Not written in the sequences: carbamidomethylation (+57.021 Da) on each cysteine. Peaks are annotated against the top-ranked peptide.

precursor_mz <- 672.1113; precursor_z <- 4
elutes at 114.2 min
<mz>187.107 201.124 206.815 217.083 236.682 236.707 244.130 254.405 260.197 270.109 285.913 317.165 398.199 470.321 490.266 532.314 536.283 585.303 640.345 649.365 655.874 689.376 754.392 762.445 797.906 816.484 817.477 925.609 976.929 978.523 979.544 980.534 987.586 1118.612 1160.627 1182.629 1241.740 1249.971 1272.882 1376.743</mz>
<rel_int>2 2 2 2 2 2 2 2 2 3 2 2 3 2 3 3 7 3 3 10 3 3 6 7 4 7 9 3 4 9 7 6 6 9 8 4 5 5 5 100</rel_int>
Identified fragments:
y2: 260.197
y8: 816.484
y9: 979.544
y12^2: 640.345
y13: 1376.743
y14^2: 754.392
y15^2: 797.906
b5: 536.283
b6: 649.365
b7: 762.445
b9: 978.523
b11-H2O: 1160.627
a2: 201.124
internal TD: 217.083
internal DK: 244.130
internal PGD: 270.109
internal PGDK: 398.199
Proposed peptides:
1) LDAHVLITDLSMPGDKYGDGITLIK (90%)
Share of listed intensity explained: 68%

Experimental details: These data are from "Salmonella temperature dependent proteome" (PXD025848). Source species: Salmonella enterica subsp. enterica serovar Typhimurium str. 14028S. The proteins underwent trypsin digestion. Note that the instrument was Q Exactive.